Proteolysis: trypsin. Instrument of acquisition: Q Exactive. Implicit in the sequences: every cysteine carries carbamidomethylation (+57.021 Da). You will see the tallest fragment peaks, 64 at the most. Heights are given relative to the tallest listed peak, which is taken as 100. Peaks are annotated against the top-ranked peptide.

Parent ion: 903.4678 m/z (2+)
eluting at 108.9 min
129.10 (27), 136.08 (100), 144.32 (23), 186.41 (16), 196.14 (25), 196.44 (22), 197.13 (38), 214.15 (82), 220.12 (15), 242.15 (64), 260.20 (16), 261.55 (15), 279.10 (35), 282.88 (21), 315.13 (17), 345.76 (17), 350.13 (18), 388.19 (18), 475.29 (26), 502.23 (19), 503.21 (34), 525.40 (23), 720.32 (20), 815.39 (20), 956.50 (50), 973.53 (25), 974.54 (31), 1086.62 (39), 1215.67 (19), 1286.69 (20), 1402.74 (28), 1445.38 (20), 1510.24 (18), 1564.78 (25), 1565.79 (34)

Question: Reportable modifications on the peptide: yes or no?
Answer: Modifications to report: none.

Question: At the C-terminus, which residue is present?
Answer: Lysine [K].

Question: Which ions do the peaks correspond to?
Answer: 260.20 is y2 +IK, 475.29 is y4 +SQ, 973.53 is y8, 1086.62 is y9 +I, 1215.67 is y10 +E, 1286.69 is y11 +A, 1564.78 is y13 +YD, 242.15 is b2 +QI, 720.32 is b6, 129.10 is y1-H2O, 956.50 is y8-NH3, 388.19 is b3-NH3, 502.23 is b4-H2O, 503.21 is b4-NH3, 815.39 is b7-H2O, 214.15 is a2, 279.10 is internal YD, 350.13 is internal YDA, 136.08 is imm(Y), 974.54 is y8 iso1, 1565.79 is y13 iso1

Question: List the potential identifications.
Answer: QIYDAEIQELQSQIK
Chance of being right: 0.99

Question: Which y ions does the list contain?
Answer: y2, y4, y8, y9, y10, y11 and y13.

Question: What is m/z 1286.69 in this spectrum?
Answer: At m/z 1286.69: y11, corresponding to the last 11 residues (AEIQELQSQIK), charge 1+.